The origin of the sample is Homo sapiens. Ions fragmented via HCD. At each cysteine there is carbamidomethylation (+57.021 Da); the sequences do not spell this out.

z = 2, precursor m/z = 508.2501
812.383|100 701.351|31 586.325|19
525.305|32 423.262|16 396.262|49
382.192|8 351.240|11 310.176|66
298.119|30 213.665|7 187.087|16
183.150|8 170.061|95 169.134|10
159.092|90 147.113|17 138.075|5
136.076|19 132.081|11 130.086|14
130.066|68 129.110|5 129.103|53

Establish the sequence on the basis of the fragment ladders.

Precursor: m/z 508.2501; charge: 2+; neutral mass: 1014.486 Da.

y series, C-terminal end first, starting from the mass of water plus a proton (19.018):
y1 147.113: +128.095 = K
y2 310.176: +163.063 = Y
y3 423.262: +113.086 = L/I
y4 586.325: +163.063 = Y
y5 701.351: +115.026 = D
Gap between the last y ion and the whole peptide (MH+): 314.14 = a gap consistent with Q + W

So far the sequence reads [314.14]DYLYK, with masses in place of the unread parts. L is written for L/I.

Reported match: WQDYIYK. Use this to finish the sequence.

The gap of 314.14 is WQ, calculated 314.138.
The whole peptide comes to 1014.481 Da, against 1014.486 measured.

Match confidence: secure, 99%
Peak assignments: y1 = 147.113, y2 = 310.176, y3 = 423.262, y4 = 586.325, y5 = 701.351, y1-H2O = 129.103, y1-NH3 = 130.086, y6-NH3 = 812.383, b2-NH3 = 298.119, immonium Y = 136.076, immonium W = 159.092